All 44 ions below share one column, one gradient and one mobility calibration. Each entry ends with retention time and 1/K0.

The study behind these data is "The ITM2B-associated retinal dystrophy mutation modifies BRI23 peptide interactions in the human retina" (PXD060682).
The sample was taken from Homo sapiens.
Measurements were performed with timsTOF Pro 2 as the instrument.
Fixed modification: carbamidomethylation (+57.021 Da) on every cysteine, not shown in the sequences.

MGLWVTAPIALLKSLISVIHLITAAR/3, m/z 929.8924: 42.7 min, 1/K0 1.195
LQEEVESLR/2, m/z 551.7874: 15.6 min, 1/K0 0.882
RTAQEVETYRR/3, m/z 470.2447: 6.8 min, 1/K0 0.774
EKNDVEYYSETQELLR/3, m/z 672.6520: 28.6 min, 1/K0 0.891
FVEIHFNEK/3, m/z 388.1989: 22.8 min, 1/K0 0.749
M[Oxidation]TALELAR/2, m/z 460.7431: 16.8 min, 1/K0 0.811
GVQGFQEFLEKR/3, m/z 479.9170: 31.5 min, 1/K0 0.760
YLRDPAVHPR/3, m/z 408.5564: 8.8 min, 1/K0 0.760
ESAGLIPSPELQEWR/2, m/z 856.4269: 35.0 min, 1/K0 1.098
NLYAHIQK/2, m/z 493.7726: 11.2 min, 1/K0 0.861
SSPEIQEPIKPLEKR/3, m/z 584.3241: 17.0 min, 1/K0 0.818
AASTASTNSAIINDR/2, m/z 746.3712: 12.6 min, 1/K0 1.012
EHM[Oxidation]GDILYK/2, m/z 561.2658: 17.2 min, 1/K0 0.881
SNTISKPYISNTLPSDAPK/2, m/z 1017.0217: 21.2 min, 1/K0 1.212
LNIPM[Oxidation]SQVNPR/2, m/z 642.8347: 25.4 min, 1/K0 0.965
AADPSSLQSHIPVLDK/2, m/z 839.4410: 28.2 min, 1/K0 1.095
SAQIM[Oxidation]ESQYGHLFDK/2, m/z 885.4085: 29.0 min, 1/K0 1.145
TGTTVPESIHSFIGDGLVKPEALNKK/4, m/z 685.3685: 32.7 min, 1/K0 0.938
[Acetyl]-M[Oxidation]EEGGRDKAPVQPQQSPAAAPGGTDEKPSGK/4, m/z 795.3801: 13.2 min, 1/K0 1.038
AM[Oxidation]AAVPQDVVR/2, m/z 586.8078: 15.2 min, 1/K0 0.904
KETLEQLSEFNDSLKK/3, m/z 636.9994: 25.3 min, 1/K0 0.918
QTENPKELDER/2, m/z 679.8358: 7.8 min, 1/K0 0.962
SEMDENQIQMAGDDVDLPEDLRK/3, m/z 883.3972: 31.2 min, 1/K0 0.987
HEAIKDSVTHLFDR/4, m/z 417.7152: 23.4 min, 1/K0 0.785
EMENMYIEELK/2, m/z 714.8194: 30.8 min, 1/K0 1.015
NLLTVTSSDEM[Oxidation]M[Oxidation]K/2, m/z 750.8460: 28.8 min, 1/K0 1.018
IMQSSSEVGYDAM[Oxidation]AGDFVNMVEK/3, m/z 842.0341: 40.6 min, 1/K0 1.074
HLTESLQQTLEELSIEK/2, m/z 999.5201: 39.3 min, 1/K0 1.203
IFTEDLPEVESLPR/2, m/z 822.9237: 35.1 min, 1/K0 1.083
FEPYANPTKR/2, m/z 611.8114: 11.9 min, 1/K0 0.932
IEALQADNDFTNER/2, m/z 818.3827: 21.8 min, 1/K0 1.049
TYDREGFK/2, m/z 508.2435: 8.0 min, 1/K0 0.830
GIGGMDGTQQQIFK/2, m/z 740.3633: 25.0 min, 1/K0 1.013
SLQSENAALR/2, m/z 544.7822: 11.6 min, 1/K0 0.854
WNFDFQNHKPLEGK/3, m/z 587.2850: 27.2 min, 1/K0 0.856
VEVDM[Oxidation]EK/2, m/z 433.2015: 10.3 min, 1/K0 0.761
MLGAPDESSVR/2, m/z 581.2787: 15.2 min, 1/K0 0.890
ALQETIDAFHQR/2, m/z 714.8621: 21.8 min, 1/K0 1.047
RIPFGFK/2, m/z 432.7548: 22.7 min, 1/K0 0.794
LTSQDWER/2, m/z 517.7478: 13.7 min, 1/K0 0.845
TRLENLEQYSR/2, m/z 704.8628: 17.0 min, 1/K0 1.008
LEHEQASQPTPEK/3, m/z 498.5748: 6.1 min, 1/K0 0.785
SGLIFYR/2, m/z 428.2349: 27.1 min, 1/K0 0.768
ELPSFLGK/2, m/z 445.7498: 29.4 min, 1/K0 0.805